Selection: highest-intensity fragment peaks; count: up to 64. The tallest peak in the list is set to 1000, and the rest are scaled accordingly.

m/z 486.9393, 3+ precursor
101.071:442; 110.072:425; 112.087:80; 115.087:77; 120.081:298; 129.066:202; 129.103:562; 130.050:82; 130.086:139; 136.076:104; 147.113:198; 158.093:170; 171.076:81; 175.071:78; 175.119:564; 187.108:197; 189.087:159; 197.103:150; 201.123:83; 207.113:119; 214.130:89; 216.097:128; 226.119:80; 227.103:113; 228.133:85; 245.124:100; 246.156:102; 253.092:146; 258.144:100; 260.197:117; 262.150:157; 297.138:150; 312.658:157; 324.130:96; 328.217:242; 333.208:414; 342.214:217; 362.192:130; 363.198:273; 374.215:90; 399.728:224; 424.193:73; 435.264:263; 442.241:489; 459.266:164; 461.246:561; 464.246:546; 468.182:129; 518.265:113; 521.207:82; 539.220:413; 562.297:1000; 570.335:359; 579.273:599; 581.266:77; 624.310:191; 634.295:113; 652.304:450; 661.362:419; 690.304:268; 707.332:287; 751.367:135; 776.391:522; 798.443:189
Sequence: GRIDKLDVTSQAR
Match confidence: almost certain, 99%
Calculated monoisotopic mass: 1457.7950 Da
Mass error: +0.7 ppm
Bonds covered: 10 of 12
Observed mass: 1457.796 Da
Fragment annotation: [(175.12, "y1"), (246.16, "y2"), (374.22, "y3"), (461.25, "y4"), (562.30, "y5"), (661.36, "y6"), (776.39, "y7"), (214.13, "b2"), (442.24, "b4"), (570.34, "b5"), (342.21, "b6++"), (798.44, "b7"), (399.73, "b7++"), (158.09, "y1-NH3"), (197.10, "b2-NH3"), (333.21, "b6-H2O++"), (101.07, "Imm-Q"), (112.09, "Imm-R-NH3")]

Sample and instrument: Digested with trypsin. Fragmentation was carried out by HCD, with Q Exactive as the instrument.